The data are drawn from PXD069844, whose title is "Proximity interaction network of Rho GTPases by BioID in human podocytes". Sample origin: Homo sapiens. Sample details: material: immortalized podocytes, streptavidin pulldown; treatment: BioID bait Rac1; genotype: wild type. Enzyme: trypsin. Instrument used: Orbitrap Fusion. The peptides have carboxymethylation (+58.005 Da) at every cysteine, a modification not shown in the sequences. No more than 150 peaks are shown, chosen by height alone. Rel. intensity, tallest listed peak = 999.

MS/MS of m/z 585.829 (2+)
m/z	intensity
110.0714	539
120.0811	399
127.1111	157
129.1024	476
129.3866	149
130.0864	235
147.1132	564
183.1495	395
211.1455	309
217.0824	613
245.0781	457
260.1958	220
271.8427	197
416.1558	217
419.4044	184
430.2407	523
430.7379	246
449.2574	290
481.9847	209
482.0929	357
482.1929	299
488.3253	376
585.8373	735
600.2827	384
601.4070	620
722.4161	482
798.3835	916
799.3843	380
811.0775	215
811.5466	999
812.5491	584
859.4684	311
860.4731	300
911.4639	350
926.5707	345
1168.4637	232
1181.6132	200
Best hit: [Formyl]-GLLHSFDLLK
ID confidence: about even, 60%
Other possibilities: none of these (about even, 40%)
Observed mass: 1169.643 Da
Peak labels: H immonium = 110.07 | F immonium = 120.08 | y1-18 = 129.10 | y1-17 = 130.09 | y1 = 147.11 | y2 = 260.20 | y7^2 = 430.24 | b4 = 449.26 | y6 = 722.42 | b7 = 798.38 | b7 M+1 = 799.38 | y7 = 859.47 | y7 M+1 = 860.47 | b8 = 911.46